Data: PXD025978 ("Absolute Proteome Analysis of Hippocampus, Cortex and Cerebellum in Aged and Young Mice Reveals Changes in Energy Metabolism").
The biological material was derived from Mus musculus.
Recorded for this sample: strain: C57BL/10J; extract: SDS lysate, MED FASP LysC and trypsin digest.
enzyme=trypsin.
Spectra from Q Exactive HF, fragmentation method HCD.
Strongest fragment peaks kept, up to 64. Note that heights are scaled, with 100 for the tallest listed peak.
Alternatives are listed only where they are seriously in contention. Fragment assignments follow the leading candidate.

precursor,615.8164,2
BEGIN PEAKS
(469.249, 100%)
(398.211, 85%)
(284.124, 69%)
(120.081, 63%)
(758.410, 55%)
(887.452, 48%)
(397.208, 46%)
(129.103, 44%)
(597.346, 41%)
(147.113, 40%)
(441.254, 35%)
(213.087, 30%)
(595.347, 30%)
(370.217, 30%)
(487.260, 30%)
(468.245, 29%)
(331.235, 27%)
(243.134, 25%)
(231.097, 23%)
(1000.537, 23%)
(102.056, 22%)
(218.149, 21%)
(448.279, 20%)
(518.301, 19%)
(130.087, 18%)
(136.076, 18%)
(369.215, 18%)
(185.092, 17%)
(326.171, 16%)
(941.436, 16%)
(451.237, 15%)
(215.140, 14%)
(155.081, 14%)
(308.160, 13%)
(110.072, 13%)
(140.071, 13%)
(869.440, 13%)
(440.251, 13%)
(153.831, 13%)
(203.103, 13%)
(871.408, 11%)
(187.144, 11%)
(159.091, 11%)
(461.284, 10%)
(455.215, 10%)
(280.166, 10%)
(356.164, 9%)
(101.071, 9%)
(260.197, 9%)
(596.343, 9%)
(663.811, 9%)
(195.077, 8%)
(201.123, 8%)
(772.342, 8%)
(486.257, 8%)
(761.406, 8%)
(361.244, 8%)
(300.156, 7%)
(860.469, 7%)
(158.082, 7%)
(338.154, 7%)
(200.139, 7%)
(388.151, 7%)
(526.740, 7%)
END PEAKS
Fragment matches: 147.113 = y1 +K; 260.197 = y2 +L; 361.244 = y3 +T; 448.279 = y4 +S; 595.347 = y5 +F; 758.410 = y6 +Y; 887.452 = y7 +E; 1000.537 = y8 +L; 231.097 = b2 +ET; 129.103 = y1-H2O; 130.087 = y1-NH3; 869.440 = y7-H2O; 213.087 = b2-H2O; 326.171 = b3-H2O; 455.215 = b4-H2O; 102.056 = a1; 203.103 = a2; 120.081 = imm. F; 136.076 = imm. Y
Peptide call: ETLEYFSTLK
Match confidence: very high
Precursor error: +0.2 ppm
Matched intensity: 36%
Organism: Mus musculus
Measured neutral mass: 1229.618 Da
Order taken from the database: E1-T2